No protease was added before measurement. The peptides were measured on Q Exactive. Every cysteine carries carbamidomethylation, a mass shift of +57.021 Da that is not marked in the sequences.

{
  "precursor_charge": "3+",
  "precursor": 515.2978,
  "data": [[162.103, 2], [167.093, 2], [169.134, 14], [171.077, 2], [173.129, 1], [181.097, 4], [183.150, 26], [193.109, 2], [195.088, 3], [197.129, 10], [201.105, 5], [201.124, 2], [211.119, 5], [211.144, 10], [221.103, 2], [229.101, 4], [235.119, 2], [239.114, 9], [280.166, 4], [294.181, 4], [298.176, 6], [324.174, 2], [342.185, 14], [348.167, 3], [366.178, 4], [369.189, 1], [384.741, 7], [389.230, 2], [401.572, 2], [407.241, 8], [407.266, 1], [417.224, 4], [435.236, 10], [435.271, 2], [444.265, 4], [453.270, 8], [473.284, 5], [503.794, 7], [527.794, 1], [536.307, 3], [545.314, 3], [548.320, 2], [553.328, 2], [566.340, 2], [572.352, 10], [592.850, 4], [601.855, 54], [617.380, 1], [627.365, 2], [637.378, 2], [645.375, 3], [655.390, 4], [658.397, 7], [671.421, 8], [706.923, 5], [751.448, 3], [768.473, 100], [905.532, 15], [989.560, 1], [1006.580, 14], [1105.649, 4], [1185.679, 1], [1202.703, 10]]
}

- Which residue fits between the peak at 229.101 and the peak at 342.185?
  The residue mass of leucine or isoleucine (L/I) is 113.084, which matches the gap of 113.084.

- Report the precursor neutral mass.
  1542.872 Da. Working: subtract the proton mass 1.00728 from the m/z, then multiply by 3.

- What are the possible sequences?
  MPLPVTHPVVRNAL - very high, 99%

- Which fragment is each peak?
  473.284 [y4] | 572.352 [y5] | 671.421 [y6] | 768.473 [y7] | 384.741 [y7++] | 905.532 [y8] | 453.270 [y8++] | 1006.580 [y9] | 503.794 [y9++] | 1105.649 [y10] | 553.328 [y10++] | 1202.703 [y11] | 601.855 [y11++] | 401.572 [y11+++] | 658.397 [y12++] | 706.923 [y13++] | 229.101 [b2] | 342.185 [b3] | 536.307 [b10++] | 751.448 [y7-NH3] | 989.560 [y9-NH3] | 1185.679 [y11-NH3] | 592.850 [y11-H2O++] | 324.174 [b3-H2O] | 201.105 [a2] | 169.134 [internal-PV-CO] | 173.129 [internal-VT-CO] | 183.150 [internal-PL-CO] | 197.129 [internal-PV] | 201.124 [internal-VT] | 211.119 [internal-TH-CO] | 211.144 [internal-PL] | 221.103 [internal-TH-H2O] | 235.119 [internal-HP] | 239.114 [internal-TH] | 280.166 [internal-PVT-H2O] | 298.176 [internal-PVT] | 407.266 [internal-PLPV] | 435.236 [internal-PVTH] | 566.340 [internal-PVVRN] | 637.378 [internal-PVVRNA] | 645.375 [internal-PLPVTH]